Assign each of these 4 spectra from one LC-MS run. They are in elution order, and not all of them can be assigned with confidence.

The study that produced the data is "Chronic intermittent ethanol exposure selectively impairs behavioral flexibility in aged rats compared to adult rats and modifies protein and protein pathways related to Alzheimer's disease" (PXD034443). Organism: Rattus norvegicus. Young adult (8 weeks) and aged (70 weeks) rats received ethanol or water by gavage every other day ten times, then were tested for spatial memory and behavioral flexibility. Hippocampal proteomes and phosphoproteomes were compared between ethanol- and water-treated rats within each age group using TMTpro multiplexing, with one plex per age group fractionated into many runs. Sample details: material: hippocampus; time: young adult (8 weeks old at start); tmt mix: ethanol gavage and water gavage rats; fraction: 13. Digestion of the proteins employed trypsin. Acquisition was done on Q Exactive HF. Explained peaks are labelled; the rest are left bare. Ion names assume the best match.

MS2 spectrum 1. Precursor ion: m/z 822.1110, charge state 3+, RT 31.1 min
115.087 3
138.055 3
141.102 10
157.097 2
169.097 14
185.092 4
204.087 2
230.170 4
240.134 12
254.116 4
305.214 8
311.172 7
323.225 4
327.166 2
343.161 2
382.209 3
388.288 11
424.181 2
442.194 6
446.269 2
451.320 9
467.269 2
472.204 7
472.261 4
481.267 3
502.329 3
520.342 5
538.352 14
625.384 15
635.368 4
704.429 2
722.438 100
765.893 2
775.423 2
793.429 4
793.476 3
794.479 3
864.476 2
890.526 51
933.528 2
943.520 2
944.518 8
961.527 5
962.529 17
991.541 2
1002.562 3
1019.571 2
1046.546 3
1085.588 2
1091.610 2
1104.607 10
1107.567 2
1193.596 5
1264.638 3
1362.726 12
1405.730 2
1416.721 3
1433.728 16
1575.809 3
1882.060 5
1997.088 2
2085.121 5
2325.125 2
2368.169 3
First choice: unassigned

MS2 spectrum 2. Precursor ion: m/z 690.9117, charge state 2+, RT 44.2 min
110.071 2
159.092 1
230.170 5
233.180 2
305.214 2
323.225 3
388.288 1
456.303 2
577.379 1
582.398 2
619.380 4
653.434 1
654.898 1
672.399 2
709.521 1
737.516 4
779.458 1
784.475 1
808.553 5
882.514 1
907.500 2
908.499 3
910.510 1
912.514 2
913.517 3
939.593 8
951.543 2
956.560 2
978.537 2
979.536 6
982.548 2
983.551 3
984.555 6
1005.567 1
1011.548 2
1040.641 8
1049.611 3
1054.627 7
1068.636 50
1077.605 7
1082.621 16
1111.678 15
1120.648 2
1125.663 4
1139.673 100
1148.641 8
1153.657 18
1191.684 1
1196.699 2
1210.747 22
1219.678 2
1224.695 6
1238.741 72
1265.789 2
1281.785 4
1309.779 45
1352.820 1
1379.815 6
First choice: no reliable match

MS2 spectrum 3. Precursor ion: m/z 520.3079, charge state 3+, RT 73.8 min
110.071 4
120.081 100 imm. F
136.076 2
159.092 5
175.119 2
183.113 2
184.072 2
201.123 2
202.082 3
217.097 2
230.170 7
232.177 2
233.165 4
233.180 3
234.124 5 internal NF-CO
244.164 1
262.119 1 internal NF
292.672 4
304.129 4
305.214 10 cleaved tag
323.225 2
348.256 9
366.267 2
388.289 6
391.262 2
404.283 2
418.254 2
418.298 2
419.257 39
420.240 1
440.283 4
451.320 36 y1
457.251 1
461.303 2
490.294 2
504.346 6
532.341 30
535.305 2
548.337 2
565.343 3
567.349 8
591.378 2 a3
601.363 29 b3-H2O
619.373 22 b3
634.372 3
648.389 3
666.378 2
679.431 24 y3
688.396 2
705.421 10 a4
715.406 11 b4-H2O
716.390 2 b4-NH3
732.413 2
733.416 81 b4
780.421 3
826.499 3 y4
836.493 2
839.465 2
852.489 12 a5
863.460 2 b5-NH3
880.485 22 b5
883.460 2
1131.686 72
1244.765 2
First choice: [TMTpro]-TVNNFVEK[TMTpro], 50%; or another sequence or form, 50%

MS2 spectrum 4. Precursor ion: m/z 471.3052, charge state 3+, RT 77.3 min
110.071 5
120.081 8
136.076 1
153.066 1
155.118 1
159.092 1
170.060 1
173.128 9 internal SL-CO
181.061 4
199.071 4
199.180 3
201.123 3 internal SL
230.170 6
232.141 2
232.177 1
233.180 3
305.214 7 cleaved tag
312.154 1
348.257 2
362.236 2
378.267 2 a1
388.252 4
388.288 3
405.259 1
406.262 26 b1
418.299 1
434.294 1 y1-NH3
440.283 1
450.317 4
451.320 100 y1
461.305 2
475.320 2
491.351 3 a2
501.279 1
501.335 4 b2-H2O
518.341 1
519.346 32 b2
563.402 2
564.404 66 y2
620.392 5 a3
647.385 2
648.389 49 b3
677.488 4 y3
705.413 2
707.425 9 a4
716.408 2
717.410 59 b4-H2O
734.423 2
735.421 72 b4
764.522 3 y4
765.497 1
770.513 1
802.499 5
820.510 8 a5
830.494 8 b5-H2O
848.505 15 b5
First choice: [TMTpro]-TLESLLK[TMTpro], 90%